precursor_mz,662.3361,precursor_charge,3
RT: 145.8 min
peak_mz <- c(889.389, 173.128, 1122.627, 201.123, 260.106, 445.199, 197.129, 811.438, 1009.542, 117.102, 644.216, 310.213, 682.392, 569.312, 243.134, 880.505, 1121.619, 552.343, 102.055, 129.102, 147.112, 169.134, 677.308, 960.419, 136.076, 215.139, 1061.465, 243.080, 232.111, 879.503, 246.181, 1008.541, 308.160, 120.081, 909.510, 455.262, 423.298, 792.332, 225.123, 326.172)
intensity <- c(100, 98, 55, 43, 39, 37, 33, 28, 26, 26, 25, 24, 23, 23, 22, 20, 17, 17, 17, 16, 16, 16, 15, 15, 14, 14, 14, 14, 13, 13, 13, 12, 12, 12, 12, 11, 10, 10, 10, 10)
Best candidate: VC(+57.02)PVLIELTAPDSNDDVK
Probability correct: 0.99
Elemental formula: C85H141N21O31S; Source protein: Serine/threonine-protein phosphatase 4 regulatory subunit 1 (PPP4R1, Q8TF05); Residues: 173-190; Protein's organism: Homo sapiens; Stretches of unproven order: V1-C2, P3-L5, S13-D16
Interpreted peaks: 102.055 = imm E, 129.102 = y1-H2O+, 147.112 = y1+, 232.111 = a2+, 246.181 = y2+, 260.106 = b2+, 310.213 = PVL internal, 423.298 = PVLI internal, 445.199 = y8++, 569.312 = b5+, 644.216 = PDSNDD internal, 677.308 = y6+, 682.392 = b6+, 792.332 = y7+, 811.438 = b7+, 889.389 = y8+, 960.419 = y9+, 1061.465 = y10+

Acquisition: Taxonomy: Homo sapiens. Sample details: method: Q Exactive, LC-MS/MS. Proteins were proteolysed with trypsin. Peptide fragmentation: HCD.